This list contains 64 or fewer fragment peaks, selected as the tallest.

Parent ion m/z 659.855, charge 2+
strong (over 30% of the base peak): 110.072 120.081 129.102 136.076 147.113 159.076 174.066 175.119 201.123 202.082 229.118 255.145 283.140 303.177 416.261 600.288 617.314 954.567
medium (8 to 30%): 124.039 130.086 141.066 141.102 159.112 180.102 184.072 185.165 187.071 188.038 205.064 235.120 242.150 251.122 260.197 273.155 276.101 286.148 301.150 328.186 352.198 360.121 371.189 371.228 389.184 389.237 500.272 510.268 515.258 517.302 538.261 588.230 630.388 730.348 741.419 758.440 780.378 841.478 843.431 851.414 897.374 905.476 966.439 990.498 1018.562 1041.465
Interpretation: GGSVLM(+15.99)QLQELK (confidence 99%)
Modified residues: oxidation on M6; Formula: C56H99N15O19S; Theoretical neutral mass: 1317.6962 Da; Share of listed intensity explained: 28%; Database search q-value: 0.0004; From protein: Structural maintenance of chromosomes protein (LOC118275639, A0A9R0DDT6); Neutral mass: 1317.695 Da; Stretches of unproven order: G1-S3
Peak assignments: 147.113: y1, 283.140: b4-H2O, 202.082: b3, 954.567: y8-CH4SO, 129.102: y1-H2O, 905.476: y7, 841.478: y7-CH4SO, 260.197: y2, 130.086: y1-NH3, 184.072: b3-H2O, 1018.562: y8, 758.440: y6, 389.184: internal-LM(+15.99)Q, 273.155: a4, 630.388: y5, 301.150: b4, 371.228: y3-H2O, 517.302: y4, 500.272: y4-NH3, 741.419: y6-NH3, 389.237: y3, 371.189: internal-LQE

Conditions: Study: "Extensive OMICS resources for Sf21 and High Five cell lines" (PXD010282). Species listed for the study: Spodoptera frugiperda and Trichoplusia ni. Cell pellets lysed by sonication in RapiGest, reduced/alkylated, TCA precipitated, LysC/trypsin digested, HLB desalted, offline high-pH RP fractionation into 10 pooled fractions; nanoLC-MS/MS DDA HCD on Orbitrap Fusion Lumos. Sample conditions: strain: Sf21; material: cells; extract: tryptic peptides, high pH reversed-phase prefractionated; method: MaxQuant Andromeda peak list, HCD FTMS. Enzymatic digestion was performed using trypsin. Fragments with a clear isotope pattern were recalculated as singly charged ions.